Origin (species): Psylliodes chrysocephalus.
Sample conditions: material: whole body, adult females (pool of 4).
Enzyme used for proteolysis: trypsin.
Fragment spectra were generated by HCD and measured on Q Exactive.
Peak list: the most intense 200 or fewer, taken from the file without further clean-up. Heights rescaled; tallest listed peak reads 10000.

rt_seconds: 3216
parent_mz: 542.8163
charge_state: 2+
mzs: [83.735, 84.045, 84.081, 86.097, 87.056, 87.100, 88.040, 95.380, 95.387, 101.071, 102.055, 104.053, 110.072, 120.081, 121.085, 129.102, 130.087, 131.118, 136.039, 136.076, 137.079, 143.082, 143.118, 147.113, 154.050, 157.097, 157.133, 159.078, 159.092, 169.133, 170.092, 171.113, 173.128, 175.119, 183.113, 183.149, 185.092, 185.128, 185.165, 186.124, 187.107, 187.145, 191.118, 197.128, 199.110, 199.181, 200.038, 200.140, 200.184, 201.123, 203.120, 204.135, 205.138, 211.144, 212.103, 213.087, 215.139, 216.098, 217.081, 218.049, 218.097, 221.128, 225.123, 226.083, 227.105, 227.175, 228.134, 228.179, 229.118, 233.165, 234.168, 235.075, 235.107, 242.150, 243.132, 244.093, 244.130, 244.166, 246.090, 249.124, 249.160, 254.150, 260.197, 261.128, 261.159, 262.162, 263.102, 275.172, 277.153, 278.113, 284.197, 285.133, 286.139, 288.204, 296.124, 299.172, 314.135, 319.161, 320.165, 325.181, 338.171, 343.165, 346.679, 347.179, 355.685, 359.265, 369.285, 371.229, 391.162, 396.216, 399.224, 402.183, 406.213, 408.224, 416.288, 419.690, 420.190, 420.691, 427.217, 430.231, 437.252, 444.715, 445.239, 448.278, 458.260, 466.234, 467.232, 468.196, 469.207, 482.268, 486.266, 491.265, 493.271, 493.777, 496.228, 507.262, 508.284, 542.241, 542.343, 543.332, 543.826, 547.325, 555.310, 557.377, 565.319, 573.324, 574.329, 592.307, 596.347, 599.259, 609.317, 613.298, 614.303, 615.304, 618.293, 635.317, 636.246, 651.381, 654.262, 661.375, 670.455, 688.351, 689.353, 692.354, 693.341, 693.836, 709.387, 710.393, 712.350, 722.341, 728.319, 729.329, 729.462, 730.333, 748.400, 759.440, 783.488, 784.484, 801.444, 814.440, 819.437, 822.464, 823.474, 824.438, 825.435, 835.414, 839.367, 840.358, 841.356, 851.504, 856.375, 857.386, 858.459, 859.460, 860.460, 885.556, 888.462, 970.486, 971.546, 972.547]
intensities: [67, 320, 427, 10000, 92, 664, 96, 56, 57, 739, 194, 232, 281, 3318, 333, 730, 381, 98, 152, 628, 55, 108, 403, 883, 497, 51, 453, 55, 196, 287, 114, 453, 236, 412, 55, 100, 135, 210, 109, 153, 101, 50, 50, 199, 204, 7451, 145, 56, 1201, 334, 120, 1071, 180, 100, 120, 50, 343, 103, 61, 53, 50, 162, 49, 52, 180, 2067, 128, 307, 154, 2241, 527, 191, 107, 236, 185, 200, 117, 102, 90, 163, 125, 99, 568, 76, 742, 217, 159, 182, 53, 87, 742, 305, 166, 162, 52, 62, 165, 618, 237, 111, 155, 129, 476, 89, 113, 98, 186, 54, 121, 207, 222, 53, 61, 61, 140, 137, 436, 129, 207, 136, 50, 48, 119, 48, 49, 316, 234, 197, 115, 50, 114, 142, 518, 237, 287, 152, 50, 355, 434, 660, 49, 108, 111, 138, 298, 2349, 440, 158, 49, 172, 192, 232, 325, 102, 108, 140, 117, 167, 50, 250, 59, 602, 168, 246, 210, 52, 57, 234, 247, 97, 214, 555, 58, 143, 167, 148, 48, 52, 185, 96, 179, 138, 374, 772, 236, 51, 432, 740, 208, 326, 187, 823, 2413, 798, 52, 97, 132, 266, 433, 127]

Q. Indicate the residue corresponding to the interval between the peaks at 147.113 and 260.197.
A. gap=113.084; residue=leucine or isoleucine (L/I); residue mass=113.084

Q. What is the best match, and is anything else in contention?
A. LLGIDPSELK
Certainty: 99%
Not ruled out: -

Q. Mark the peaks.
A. {"84.045": "imm(E-H2O)", "84.081": "imm(K-NH3)", "86.097": "imm(L/I)", "87.100": "imm(L/I) isotope", "88.040": "imm(D)", "102.055": "imm(E)", "129.102": "y1-H2O", "130.087": "y1-NH3", "143.118": "int(LG-CO)", "147.113": "y1", "157.097": "int(PS-CO)", "171.113": "int(LG)", "185.092": "int(PS)", "199.181": "a2", "200.184": "a2 isotope", "201.123": "int(ID-CO)", "213.087": "int(DP)", "215.139": "int(EL-CO)", "217.081": "int(SE)", "225.123": "int(EL-H2O)", "227.175": "b2", "228.179": "b2 isotope", "229.118": "int(ID)", "243.132": "int(EL)", "260.197": "y2", "284.197": "b3", "286.139": "int(GID)", "296.124": "int(PSE-H2O)", "314.135": "int(PSE)", "371.229": "y3-H2O", "399.224": "int(LGID)", "427.217": "int(PSEL)", "458.260": "y4-H2O", "555.310": "y5-H2O", "573.324": "y5", "574.329": "y5 isotope", "688.351": "y6", "689.353": "y6 isotope", "858.459": "y8", "859.460": "y8 isotope", "860.460": "y8 2nd isotope", "971.546": "y9", "972.547": "y9 isotope"}

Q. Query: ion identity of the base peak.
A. The peak at m/z 86.097 is the ion imm(L/I), which here means the immonium ion of leucine or isoleucine.

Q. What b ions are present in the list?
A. b2 and b3.